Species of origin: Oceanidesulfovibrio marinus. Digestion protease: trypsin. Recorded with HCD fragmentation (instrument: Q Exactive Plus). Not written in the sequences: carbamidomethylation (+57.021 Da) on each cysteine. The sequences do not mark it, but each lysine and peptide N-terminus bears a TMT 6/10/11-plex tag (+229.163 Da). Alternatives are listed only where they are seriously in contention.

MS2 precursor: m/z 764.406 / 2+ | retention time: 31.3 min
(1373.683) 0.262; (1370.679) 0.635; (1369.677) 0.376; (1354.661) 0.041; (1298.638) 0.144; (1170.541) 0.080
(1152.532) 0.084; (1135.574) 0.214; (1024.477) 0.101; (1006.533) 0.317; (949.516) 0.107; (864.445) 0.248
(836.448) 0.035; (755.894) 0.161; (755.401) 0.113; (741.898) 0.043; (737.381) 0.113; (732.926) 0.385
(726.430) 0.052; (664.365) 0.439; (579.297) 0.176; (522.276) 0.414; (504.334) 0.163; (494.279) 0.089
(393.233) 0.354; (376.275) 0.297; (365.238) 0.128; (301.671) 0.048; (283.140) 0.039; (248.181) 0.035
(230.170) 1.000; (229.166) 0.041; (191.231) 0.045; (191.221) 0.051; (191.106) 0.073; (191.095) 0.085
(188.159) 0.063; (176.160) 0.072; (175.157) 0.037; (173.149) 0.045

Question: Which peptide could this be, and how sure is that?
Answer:
#1 YEGWVCQK [99%]

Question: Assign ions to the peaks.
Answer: [(376.28, "y1"), (504.33, "y2"), (664.37, "y3"), (949.52, "y5"), (1006.53, "y6"), (1135.57, "y7"), (393.23, "b1"), (522.28, "b2"), (579.30, "b3"), (864.45, "b5"), (1024.48, "b6"), (1152.53, "b7"), (365.24, "a1"), (494.28, "a2"), (836.45, "a5"), (755.40, "precursor-H2O++"), (755.89, "precursor-NH3++"), (230.17, "tag ion")]

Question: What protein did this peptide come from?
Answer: DNA-binding protein (E8L03_11890, A0ABX6NHQ1), residues 11 to 18 (other genes whose proteins hold it: 1).

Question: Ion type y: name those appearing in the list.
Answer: y1, y2, y3, y5, y6 and y7.